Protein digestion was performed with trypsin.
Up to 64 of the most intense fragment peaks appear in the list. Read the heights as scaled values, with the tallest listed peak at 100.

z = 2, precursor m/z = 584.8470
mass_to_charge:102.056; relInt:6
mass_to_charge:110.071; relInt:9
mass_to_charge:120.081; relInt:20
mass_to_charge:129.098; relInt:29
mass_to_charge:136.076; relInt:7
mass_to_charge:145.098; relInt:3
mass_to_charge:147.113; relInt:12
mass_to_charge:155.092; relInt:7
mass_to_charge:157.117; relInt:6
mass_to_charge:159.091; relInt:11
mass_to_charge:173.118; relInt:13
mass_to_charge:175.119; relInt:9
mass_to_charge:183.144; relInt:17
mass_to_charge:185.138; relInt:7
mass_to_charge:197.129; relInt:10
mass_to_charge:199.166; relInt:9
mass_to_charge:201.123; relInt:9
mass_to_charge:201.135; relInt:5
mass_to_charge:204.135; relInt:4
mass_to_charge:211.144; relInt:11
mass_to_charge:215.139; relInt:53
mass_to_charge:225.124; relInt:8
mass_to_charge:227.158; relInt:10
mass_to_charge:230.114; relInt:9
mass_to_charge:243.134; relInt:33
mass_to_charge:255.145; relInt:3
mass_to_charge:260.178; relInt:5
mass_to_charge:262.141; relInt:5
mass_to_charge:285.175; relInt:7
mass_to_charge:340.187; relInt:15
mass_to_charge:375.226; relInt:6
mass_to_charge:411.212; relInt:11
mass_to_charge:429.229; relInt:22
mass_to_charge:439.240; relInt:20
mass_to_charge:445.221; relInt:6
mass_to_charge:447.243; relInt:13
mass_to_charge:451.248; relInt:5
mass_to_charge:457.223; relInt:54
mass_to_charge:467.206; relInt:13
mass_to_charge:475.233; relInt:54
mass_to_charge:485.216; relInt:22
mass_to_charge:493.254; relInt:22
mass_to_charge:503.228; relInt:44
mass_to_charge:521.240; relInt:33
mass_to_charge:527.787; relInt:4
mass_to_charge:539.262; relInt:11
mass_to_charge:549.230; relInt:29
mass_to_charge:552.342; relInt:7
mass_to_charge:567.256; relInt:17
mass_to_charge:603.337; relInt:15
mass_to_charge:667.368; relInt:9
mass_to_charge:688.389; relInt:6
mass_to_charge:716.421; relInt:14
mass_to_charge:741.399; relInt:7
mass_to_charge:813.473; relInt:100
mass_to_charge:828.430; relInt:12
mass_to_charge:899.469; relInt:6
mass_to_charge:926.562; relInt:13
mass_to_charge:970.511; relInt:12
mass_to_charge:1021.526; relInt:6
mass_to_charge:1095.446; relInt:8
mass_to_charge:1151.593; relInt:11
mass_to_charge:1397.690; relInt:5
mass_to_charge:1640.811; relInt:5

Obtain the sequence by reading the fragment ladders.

From precursor m/z 584.8470 and charge 2+, the neutral mass comes to 1167.679 Da.

y series, reading in from the C-terminus, initial value water plus a proton (19.018):
y1 147.113: +128.095 = K
y2 262.141: +115.028 = D
y3 375.226: +113.085 = L/I
y5 603.337: +228.111 = a mass that would fit D + L/I, or E + V, or M + P
y6 716.421: +113.084 = L/I
y7 813.473: +97.052 = P
y8 926.562: +113.089 = L/I
Gap from the last y ion to MH+: 242.12 = a mass that would fit E + L/I, or K + N

Reading, N- to C-terminus: <242.12>LPL<228.111>LDK (unresolved stretches are given as masses). I and L are not distinguished.

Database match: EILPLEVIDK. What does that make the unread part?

EI weighs 242.127, for the gap of 242.12.
EV weighs 228.111, for the gap of 228.111.
Its calculated mass is 1167.675 Da, and the precursor gives 1167.679.

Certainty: 99%
Fragment annotation: 102.056 is a1, 147.113 is y1, 215.139 is a2, 225.124 is b2-H2O, 243.134 is b2, 262.141 is y2, 340.187 is internal PLE, 375.226 is y3, 552.342 is internal PLEVI, 603.337 is y5, 667.368 is internal PLEVID, 716.421 is y6, 813.473 is y7, 926.562 is y8